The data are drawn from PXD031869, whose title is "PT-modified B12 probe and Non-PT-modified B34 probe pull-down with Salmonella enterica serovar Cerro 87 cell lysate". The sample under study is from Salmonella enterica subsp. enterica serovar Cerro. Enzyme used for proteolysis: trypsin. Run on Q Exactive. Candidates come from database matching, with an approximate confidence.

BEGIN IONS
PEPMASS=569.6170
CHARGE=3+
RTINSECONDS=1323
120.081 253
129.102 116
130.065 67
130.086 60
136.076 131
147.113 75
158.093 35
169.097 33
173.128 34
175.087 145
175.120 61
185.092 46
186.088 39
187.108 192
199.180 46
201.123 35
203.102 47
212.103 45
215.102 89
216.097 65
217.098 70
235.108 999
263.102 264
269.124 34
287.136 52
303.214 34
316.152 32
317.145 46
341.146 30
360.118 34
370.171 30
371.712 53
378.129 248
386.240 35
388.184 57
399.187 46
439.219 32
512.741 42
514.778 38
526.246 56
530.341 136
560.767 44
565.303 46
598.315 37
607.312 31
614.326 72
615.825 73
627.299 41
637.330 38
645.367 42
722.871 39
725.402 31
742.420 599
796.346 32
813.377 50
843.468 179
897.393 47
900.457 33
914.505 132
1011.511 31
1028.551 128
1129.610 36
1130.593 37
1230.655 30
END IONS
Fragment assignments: imm. F = 120.081; y1-H2O = 129.102; y1-NH3 = 130.086; y1 = 147.113; internal NA-CO = 158.093; internal VT-CO = 173.128; internal TT-H2O = 185.092; internal NA = 186.088; internal DV-CO = 187.108; internal VT = 201.123; internal TT = 203.102; internal DV = 215.102; internal TN = 216.097; a2 = 235.108; b2 = 263.102; internal TNA-H2O = 269.124; internal TNA = 287.136; y2 = 303.214; internal DVT = 316.152; internal TTN = 317.145; internal PDQ = 341.146; b3-H2O = 360.118; y6^2+ = 371.712; b3 = 378.129; internal TTNA = 388.184; y9^2+ = 514.778; y4 = 530.341; y10^2+ = 565.303; y11-NH3^2+ = 607.312; y11^2+ = 615.825; y5 = 645.367; y13^2+ = 722.871; y6 = 742.420; y7 = 843.468; y8 = 914.505; y9 = 1028.551
Peptide call: DFDVTTNATPDQVRK
Chance of being right: 99%
Molecular formula: C72H115N21O27
Monoisotopic mass: 1705.8271 Da
Error: +1.2 ppm
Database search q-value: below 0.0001
Precursor neutral mass: 1705.829 Da
Residues whose order the peaks leave open: D1-F2, Q12-V13